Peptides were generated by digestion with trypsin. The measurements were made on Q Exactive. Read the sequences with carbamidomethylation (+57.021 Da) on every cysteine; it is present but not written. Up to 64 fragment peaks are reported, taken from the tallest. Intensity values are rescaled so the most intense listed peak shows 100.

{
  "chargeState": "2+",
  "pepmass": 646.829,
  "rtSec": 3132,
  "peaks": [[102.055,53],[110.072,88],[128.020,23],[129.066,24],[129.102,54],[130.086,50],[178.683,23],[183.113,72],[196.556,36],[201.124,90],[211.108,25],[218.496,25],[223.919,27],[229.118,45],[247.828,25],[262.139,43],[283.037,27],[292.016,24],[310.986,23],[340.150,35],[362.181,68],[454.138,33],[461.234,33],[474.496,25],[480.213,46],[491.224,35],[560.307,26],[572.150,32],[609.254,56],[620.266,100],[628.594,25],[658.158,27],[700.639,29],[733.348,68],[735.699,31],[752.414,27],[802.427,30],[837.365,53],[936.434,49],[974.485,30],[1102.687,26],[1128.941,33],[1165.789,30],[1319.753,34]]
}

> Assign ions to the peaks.
102.055 is E immonium; 110.072 is H immonium; 129.102 is y(1)-H2O; 130.086 is y(1)-NH3; 262.139 is y(2); 362.181 is b(3); 461.234 is y(4); 491.224 is b(4); 560.307 is y(5); 620.266 is b(5); 733.348 is b(6); 802.427 is y(7)

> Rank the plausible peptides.
(-17.03)-QLHEELVAQDK
Probability correct: 99%
Likely co-fragmented peptide: EVEVEVESMDK (2+, m/z 647.30): 229.118 is b(2); 480.213 is y(4); 609.254 is y(5); 837.365 is y(7); 936.434 is y(8)